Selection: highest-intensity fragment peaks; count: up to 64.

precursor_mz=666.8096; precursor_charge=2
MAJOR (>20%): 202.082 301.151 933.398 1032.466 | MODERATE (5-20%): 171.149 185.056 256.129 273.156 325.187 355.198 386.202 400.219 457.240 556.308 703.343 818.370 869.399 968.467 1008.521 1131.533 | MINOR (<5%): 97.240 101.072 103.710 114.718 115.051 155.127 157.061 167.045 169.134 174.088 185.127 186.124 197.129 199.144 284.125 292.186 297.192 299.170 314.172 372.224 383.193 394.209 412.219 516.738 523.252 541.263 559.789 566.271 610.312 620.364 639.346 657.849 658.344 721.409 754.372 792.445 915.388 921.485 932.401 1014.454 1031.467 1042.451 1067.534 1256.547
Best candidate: SNVVDDM(ox)VASNR(+10)
How sure: 0.99
Modified residues: oxidation on M7 and a heavy SILAC label on R12
Elemental formula: C45[13C]6H87N13[15N]4O22S
Precursor mass error: +2.4 ppm
Protein: Inositol-3-phosphate synthase (Inos, O97477)
Protein's organism: Drosophila melanogaster
Stretches of unproven order: S1-N2
Fragment matches: VV-CO internal 171.149 | a2 174.088 | b2-NH3 185.056 | y1 185.127 | VV internal 199.144 | b2 202.082 | a3 273.156 | b3-NH3 284.125 | y2 299.170 | b3 301.151 | VVD internal 314.172 | a4 372.224 | b4-NH3 383.193 | y3 386.202 | b4 400.219 | y4 457.240 | y9^2 516.738 | y5 556.308 | y10^2 566.271 | y6-CH4SO 639.346 | y6 703.343 | y7-CH4SO 754.372 | y7 818.370 | y8-CH4SO 869.399 | y8-H2O 915.388 | y8 933.398 | y9-CH4SO 968.467 | y9-H2O 1014.454 | y9 1032.466 | y10-CH4SO 1067.534 | y10 1131.533

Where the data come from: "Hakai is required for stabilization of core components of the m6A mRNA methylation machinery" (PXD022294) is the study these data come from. Species of origin: Drosophila melanogaster. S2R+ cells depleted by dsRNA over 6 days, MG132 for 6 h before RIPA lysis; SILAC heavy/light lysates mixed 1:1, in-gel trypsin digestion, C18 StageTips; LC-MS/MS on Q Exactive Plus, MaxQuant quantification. Sample conditions: strain: S2R+; material: cells; silac mix: Hakai knockdown (heavy) vs lacZ control knockdown (light), forward. Protein digestion was performed with trypsin. The measurements used Q Exactive Plus as the mass spectrometer and HCD for fragmentation.